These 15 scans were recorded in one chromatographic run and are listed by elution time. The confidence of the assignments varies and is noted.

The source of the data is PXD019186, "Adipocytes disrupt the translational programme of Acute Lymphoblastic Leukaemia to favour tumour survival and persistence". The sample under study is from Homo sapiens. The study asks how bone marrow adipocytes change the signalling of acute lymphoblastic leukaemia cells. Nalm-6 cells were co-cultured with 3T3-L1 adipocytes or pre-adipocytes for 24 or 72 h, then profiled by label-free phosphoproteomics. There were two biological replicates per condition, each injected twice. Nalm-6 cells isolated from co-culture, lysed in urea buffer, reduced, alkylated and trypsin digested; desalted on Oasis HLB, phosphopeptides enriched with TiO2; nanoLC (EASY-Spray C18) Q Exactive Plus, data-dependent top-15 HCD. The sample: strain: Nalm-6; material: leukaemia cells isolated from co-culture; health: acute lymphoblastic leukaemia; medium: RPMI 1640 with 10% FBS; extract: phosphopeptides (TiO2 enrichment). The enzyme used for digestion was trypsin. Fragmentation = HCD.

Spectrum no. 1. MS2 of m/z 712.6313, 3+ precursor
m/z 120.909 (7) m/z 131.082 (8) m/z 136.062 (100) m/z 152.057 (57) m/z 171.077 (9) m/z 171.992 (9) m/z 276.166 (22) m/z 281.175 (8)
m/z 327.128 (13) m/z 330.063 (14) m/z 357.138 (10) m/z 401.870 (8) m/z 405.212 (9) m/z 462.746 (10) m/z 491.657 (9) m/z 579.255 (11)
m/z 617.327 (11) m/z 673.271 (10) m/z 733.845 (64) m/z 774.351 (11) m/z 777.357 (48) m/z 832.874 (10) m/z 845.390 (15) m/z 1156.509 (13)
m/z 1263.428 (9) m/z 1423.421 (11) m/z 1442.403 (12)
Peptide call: S[Phospho]ASEQSPNVSHSAHMTETR
Est. probability: 55%
Other contenders: SAS[Phospho]EQSPNVSHSAHMTETR (30%)
Localization is not certain.
Matched peaks, taking the likeliest candidate:
733.845,y13++
777.357,y14++
276.166,y2
845.390,y7
1156.509,y10
774.351,y6
357.138,b4-H3PO4
832.874,y15-NH3++
405.212,y3

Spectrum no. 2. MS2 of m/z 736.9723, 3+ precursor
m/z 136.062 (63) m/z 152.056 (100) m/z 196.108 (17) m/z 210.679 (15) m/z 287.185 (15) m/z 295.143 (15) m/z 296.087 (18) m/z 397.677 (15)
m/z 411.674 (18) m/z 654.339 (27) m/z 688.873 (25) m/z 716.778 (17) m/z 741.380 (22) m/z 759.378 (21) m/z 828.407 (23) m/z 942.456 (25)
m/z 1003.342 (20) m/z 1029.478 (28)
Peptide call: QSDGQTGS[Phospho]PQNSNSSFSSSVK
Est. probability: 70%
Other contenders: QS[Phospho]DGQTGSPQNSNSSFSSSVK (10%); QSDGQT[Phospho]GSPQNSNSSFSSSVK (5%)
Localization is not certain.
Matched peaks, taking the likeliest candidate:
1029.478,y10
654.339,y6
942.456,y9
828.407,y8
741.380,y7

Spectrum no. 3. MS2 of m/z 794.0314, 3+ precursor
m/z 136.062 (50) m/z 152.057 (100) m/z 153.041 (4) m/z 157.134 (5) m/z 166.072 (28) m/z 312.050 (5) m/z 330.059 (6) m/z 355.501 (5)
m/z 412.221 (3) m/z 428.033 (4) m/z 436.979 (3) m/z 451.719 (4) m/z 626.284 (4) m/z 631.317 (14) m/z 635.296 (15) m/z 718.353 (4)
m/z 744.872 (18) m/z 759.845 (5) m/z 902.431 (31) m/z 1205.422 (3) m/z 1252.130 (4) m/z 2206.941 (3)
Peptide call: ALSSAVQASPTSPGGS[Phospho]PSSPSSGQR
Est. probability: 25%
Other contenders: ALSSAVQASPTS[Phospho]PGGSPSSPSSGQR (25%)
Localization is not certain.
Matched peaks, taking the likeliest candidate:
902.431,y9
635.296,y14-H3PO4++
631.317,y6
157.134,a2
718.353,y7
451.719,y9++
412.221,b5-H2O

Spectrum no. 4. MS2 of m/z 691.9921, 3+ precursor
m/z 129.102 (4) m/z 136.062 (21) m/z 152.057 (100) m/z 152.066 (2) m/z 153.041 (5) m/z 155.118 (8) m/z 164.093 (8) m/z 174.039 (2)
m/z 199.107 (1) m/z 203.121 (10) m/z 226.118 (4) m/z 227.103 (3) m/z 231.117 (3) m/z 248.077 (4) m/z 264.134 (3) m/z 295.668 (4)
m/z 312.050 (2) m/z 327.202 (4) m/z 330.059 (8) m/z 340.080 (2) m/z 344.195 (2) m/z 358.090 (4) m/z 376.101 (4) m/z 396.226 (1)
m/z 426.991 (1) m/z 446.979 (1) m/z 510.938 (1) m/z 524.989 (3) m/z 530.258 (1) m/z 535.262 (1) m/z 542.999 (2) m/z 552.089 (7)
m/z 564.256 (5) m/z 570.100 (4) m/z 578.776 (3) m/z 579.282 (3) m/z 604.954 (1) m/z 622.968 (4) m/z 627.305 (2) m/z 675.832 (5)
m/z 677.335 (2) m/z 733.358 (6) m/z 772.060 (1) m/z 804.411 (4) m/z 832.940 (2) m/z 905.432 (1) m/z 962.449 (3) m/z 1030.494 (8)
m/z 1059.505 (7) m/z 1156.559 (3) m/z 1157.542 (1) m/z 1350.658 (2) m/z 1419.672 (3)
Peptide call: VMPTKS[Phospho]PPPPGGGNLGMNSR
Est. probability: 85%
Other contenders: VMPT[Phospho]KSPPPPGGGNLGMNSR (10%)
Localization is not certain.
PTMs: phosphorylation on S6; Elemental formula: C84H141N26O29PS2; Share of listed intensity explained: 18%; Residues the ladder does not order: V1-M2, P3-S6, G12-N14, G16-R20
Matched peaks, taking the likeliest candidate:
203.121,a2
1059.505,y11
564.256,y5
675.832,y14++
579.282,y12++ M+1
1156.559,y12
1419.672,y15-H3PO4
962.449,y10
231.117,b2
578.776,y12++
677.335,y6
627.305,y13++
1350.658,y14
530.258,y11++
905.432,y9

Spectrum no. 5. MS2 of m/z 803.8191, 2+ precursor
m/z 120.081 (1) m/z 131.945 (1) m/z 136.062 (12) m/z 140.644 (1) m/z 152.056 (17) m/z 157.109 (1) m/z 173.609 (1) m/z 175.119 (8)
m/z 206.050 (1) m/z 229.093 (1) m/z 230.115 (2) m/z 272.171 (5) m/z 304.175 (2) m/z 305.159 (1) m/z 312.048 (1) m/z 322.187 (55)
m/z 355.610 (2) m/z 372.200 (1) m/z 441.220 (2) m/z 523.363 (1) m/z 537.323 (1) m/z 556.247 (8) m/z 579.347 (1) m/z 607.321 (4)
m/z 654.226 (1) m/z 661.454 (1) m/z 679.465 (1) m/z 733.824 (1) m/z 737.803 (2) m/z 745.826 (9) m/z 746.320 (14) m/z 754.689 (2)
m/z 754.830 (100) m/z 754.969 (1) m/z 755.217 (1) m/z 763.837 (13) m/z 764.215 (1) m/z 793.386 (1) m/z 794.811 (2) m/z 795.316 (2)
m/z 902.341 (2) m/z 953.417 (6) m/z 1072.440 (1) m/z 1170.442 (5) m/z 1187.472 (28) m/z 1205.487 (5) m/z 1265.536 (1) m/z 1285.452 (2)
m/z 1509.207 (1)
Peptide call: RSQS[Phospho]DC[Carbamidomethyl]GELGDFR
Est. probability: 98%
PTMs: phosphorylation on S4 and carbamidomethylation on C6; Elemental formula: C60H96N21O27PS; Share of listed intensity explained: 69%; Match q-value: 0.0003; Residues the ladder does not order: R1-Q3, S4-D5, G7-E8, L9-D11
Matched peaks:
754.830,prec-H3PO4++
322.187,y2
1187.472,b11-H3PO4
556.247,b5-H3PO4
175.119,y1
953.417,y8
607.321,y5
902.341,b8-H3PO4
441.220,b4-H3PO4
795.316,prec-H2O++ M+1
794.811,prec-H2O++
1285.452,b11
304.175,y2-H2O
1265.536,y11-H3PO4
305.159,y2-NH3
654.226,b5
793.386,y7
120.081,Imm-F
1072.440,b10-H3PO4
372.200,b3
157.109,y1-H2O

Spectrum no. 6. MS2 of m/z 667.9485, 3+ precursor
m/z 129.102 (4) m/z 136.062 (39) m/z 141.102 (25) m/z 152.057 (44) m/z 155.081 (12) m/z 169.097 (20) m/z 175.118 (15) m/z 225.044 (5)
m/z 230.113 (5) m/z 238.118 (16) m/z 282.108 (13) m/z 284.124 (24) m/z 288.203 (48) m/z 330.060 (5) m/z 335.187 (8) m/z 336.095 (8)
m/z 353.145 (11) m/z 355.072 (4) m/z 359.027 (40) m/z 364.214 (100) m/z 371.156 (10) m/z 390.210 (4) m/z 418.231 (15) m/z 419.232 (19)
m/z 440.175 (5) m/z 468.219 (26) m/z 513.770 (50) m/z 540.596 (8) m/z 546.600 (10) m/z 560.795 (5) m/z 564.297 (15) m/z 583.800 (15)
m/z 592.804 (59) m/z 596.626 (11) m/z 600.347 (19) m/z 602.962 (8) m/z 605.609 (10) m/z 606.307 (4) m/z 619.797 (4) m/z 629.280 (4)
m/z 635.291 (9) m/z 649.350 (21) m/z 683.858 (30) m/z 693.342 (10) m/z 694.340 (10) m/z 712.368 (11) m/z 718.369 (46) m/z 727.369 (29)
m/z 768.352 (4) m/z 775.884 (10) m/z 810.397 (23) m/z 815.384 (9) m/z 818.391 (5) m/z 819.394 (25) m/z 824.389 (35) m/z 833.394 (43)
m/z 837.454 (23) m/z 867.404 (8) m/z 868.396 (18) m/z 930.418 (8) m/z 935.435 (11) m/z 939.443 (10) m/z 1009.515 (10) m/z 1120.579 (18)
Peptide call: APS[Phospho]DSS[Phospho]LGTPSDGRPELR
Est. probability: 85%
Other contenders: APSDS[Phospho]S[Phospho]LGTPSDGRPELR (10%)
Localization is not certain.
PTMs: phosphorylation on S3 and phosphorylation on S6; Elemental formula: C75H126N24O36P2; Share of listed intensity explained: 40%; Residues the ladder does not order: A1-P2, D4-S6, P10-D12, G13-E16
Matched peaks, taking the likeliest candidate:
364.214,y6++
592.804,y11++
513.770,y9++
288.203,y2
683.858,y13-H3PO4++
727.369,y14-H3PO4++
141.102,a2
649.350,y12++
169.097,b2
238.118,b3-H3PO4
175.118,y1
564.297,y10++
583.800,y11-H2O++
353.145,b4-H3PO4
635.291,prec-H3PO4+++
336.095,b3
440.175,b5-H3PO4

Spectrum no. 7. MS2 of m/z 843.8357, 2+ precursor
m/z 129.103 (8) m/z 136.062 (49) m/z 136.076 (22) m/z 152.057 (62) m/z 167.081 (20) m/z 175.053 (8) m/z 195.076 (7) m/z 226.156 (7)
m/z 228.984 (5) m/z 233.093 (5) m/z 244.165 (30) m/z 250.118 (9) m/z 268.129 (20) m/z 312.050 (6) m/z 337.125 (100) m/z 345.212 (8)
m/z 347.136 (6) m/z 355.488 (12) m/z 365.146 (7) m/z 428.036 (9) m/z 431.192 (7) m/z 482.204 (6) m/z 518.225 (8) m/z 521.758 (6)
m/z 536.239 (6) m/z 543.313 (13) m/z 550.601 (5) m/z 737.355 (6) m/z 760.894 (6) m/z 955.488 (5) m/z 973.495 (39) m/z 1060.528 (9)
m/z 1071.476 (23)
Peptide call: YS[Phospho]PTSPTYS[Phospho]PTTPK
Est. probability: 80%
Other contenders: YS[Phospho]PTSPT[Phospho]YSPTTPK (10%)
Localization is not certain.
Matched peaks, taking the likeliest candidate:
973.495,y9-H3PO4
244.165,y2
1071.476,y9
136.076,Imm-Y
543.313,y5
1060.528,y10-H3PO4
129.103,y1-H2O
345.212,y3
518.225,b5-H3PO4
431.192,b4-H3PO4
226.156,y2-H2O
536.239,y9++
233.093,b2-H3PO4

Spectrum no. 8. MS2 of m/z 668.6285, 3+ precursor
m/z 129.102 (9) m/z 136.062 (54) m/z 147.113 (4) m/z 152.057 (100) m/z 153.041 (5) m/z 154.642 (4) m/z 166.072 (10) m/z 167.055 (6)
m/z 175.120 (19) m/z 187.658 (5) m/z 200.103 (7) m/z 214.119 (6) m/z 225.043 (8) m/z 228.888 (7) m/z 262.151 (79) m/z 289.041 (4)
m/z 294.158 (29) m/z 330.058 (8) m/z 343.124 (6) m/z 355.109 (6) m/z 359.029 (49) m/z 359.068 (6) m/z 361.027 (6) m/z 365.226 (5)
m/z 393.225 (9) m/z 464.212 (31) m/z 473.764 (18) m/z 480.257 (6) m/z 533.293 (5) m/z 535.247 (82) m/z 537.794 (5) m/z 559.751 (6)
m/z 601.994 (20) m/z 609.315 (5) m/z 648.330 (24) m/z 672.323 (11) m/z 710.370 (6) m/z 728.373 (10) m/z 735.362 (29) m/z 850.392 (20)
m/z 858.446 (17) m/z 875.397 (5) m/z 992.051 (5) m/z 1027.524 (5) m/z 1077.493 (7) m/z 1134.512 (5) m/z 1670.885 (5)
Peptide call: GVHVSFTTGS[Phospho]TDSLASDSR
Est. probability: 55%
Other contenders: GVHVSFTTGST[Phospho]DSLASDSR (20%); GVHVSFTT[Phospho]GSTDSLASDSR (15%)
Localization is not certain.
Matched peaks, taking the likeliest candidate:
535.247,y5
262.151,y2
464.212,y4
735.362,y7
294.158,b3
648.330,y6
850.392,y8
175.120,y1
728.373,b7
393.225,b4
129.102,a2
480.257,b5
609.315,b6-H2O
875.397,y17-H3PO4++

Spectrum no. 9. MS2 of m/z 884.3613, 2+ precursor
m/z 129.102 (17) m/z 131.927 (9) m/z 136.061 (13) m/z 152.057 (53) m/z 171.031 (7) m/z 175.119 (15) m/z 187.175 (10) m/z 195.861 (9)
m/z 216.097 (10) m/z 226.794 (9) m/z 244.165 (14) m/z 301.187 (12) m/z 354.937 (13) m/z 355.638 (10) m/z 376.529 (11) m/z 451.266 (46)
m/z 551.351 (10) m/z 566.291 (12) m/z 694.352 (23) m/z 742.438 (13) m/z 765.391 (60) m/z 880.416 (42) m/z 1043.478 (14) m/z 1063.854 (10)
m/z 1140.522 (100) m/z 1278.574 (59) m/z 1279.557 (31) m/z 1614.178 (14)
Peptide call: GTNTSS[Phospho]PYDAGADYLR
Est. probability: 45%
Other contenders: GTNTS[Phospho]SPYDAGADYLR (25%); GTNT[Phospho]SSPYDAGADYLR (25%)
Localization is not certain.
Matched peaks, taking the likeliest candidate:
1140.522,y10
765.391,y7
451.266,y3
880.416,y8
694.352,y6
175.119,y1
1043.478,y9
566.291,y4
216.097,int(TN)

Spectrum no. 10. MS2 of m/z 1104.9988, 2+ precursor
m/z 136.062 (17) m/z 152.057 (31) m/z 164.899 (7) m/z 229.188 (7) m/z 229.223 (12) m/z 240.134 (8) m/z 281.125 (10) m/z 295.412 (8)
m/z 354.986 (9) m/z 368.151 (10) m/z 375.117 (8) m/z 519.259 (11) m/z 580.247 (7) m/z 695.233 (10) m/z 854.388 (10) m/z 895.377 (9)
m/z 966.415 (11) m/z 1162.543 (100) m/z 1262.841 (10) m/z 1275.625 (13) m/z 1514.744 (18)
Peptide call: AASS[Phospho]PSNPAALPVASDSSPMGSK
Est. probability: 65%
Other contenders: AAS[Phospho]SPSNPAALPVASDSSPMGSK (15%); AASSPS[Phospho]NPAALPVASDSSPMGSK (10%)
Localization is not certain.
Matched peaks, taking the likeliest candidate:
1162.543,y12
1514.744,y16
1275.625,y13
966.415,y10
519.259,y5
695.233,b7
895.377,y9
240.134,int(PAA)

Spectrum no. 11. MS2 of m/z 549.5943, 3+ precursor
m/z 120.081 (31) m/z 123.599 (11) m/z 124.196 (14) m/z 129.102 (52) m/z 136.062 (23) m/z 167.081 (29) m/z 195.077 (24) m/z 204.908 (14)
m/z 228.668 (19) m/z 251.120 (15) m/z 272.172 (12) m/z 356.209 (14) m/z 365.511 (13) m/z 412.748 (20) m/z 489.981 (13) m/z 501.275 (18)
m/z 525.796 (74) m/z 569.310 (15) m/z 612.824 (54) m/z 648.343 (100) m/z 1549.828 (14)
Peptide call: SS[Phospho]PASSPELPWRPR
Est. probability: 70%
Other contenders: S[Phospho]SPASSPELPWRPR (25%)
Localization is not certain.
Matched peaks, taking the likeliest candidate:
648.343,y11++
525.796,y8++
612.824,y10++
412.748,y6++
569.310,y9++
356.209,y5++
272.172,y2

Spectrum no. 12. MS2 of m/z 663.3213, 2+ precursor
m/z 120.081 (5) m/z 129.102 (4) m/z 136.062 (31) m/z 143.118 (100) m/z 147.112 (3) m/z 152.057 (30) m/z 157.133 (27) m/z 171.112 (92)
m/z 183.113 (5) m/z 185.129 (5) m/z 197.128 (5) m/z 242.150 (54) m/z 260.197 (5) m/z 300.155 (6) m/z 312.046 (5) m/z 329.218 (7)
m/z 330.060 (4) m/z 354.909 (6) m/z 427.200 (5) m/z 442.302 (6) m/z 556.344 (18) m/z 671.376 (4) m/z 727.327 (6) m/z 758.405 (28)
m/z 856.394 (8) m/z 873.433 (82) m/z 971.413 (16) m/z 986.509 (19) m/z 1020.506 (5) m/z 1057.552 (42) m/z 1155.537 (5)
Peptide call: AVALDSDNIS[Phospho]LK
Est. probability: 99%
PTMs: phosphorylation on S10; Elemental formula: C53H93N14O23P; Share of listed intensity explained: 84%; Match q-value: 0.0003; Residues the ladder does not order: A1-V2, S6-I9
Matched peaks:
143.118,a2
171.112,b2
873.433,y8-H3PO4
242.150,b3
1057.552,y10-H3PO4
758.405,y7-H3PO4
157.133,int(AL-CO)
986.509,y9-H3PO4
556.344,y5-H3PO4
971.413,y8
856.394,y7
329.218,y3-H3PO4
442.302,y4-H3PO4
300.155,int(ALD)
260.197,y2
427.200,y3
185.129,int(AL)
1155.537,y10
671.376,y6-H3PO4
129.102,y1-H2O
147.112,y1

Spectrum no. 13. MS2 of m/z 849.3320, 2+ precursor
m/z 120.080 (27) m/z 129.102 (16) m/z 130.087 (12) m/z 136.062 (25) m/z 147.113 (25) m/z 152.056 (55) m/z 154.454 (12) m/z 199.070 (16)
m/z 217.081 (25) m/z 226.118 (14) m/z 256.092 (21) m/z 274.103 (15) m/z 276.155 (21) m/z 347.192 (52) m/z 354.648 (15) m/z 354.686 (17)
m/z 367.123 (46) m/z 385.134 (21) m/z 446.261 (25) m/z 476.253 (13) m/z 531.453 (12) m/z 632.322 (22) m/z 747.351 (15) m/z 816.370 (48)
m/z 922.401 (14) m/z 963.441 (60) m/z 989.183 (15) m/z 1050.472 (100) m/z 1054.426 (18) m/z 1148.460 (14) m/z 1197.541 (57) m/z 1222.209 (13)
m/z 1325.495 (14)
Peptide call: EGSEFSFS[Phospho]DGEVAEK
Est. probability: 99%
PTMs: phosphorylation on S8; Elemental formula: C69H101N16O32P; Share of listed intensity explained: 66%; Residues the ladder does not order: E1-S3, E4-S8, G10-E11
Matched peaks:
1050.472,y10-H3PO4
963.441,y9-H3PO4
1197.541,y11-H3PO4
347.192,y3
816.370,y8-H3PO4
120.080,Imm-F
147.113,y1
446.261,y4
217.081,int(SE)
632.322,y6
385.134,b4-H2O
276.155,y2
256.092,b3-H2O
129.102,y1-H2O
199.070,int(SE-H2O)
274.103,b3
747.351,y7
130.087,y1-NH3

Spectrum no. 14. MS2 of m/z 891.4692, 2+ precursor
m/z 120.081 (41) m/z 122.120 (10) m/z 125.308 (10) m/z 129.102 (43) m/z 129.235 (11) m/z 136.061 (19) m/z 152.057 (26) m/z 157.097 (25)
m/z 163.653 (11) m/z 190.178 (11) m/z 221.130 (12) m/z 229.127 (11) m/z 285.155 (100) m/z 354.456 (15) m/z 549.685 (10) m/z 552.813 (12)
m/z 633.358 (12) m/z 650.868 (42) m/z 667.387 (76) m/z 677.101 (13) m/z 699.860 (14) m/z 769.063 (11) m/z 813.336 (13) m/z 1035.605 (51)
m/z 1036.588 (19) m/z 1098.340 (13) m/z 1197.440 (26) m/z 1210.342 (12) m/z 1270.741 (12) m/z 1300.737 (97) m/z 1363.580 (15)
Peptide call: GVQVPVS[Phospho]PGTIPQPVAR
Est. probability: 90%
PTMs: phosphorylation on S7; Elemental formula: C76H129N22O25P; Share of listed intensity explained: 53%; Residues the ladder does not order: G1-V2, P5-I11, P12-R17
Matched peaks:
285.155,b3
1300.737,y13-H3PO4
667.387,y6
129.102,a2
650.868,y13-H3PO4++
157.097,b2
699.860,y13++
552.813,y11-H3PO4++
229.127,y2-NH3

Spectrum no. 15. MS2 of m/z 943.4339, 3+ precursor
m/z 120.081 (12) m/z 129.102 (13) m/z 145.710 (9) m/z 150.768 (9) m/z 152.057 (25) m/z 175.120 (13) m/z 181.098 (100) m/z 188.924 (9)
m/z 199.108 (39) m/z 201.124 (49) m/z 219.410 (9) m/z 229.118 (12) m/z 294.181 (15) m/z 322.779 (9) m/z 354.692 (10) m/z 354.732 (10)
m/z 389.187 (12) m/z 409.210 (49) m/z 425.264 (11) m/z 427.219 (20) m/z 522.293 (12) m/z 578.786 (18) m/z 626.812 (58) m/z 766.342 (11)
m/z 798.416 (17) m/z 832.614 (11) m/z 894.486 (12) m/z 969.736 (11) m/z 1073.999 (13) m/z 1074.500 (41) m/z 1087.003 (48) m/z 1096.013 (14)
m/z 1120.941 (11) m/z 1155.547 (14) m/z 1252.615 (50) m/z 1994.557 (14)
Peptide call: DLPTIPGVTS[Phospho]PSSDEPPMEASQSHLR
Est. probability: 50%
Other contenders: DLPTIPGVTSPS[Phospho]SDEPPMEASQSHLR (20%); DLPTIPGVTSPSS[Phospho]DEPPMEASQSHLR (15%); DLPTIPGVT[Phospho]SPSSDEPPMEASQSHLR (5%)
Localization is not certain.
Matched peaks, taking the likeliest candidate:
181.098,int(PT-H2O)
626.812,y11++
1252.615,y11
409.210,b4-H2O
201.124,a2
199.108,int(PT)
427.219,b4
798.416,y7
1096.013,y21-H3PO4++
1155.547,y10
175.120,y1
894.486,b9
522.293,b5-H2O
229.118,b2
425.264,y3